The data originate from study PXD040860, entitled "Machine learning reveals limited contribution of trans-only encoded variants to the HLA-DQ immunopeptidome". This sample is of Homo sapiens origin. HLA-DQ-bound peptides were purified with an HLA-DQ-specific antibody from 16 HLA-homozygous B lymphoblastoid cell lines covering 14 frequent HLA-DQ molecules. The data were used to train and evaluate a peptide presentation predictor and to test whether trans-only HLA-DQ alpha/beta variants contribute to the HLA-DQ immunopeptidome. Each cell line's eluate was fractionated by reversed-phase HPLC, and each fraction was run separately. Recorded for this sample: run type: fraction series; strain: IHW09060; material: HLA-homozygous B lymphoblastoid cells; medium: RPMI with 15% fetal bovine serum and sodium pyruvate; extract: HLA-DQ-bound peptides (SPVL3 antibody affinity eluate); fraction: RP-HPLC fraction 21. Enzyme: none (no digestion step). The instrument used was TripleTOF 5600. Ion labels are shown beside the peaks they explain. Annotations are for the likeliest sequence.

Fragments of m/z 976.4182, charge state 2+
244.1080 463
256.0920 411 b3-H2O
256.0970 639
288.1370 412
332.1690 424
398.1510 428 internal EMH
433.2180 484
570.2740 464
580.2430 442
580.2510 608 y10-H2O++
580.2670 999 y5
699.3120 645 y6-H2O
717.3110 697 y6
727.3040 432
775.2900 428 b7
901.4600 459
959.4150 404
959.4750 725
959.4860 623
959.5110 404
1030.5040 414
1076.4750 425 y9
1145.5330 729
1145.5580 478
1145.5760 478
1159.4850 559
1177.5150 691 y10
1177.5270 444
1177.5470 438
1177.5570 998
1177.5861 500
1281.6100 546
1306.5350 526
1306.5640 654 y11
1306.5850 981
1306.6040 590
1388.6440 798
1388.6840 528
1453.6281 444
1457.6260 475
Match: DTGEGWETVEMHPAYTE (90%)
Modifications: none; Molecular formula: C84H118N20O32S; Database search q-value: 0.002; Protein's organism: Homo sapiens; Precursor neutral mass: 1950.822 Da; Order taken from the database: D1-W6, V9-M11, P13-E17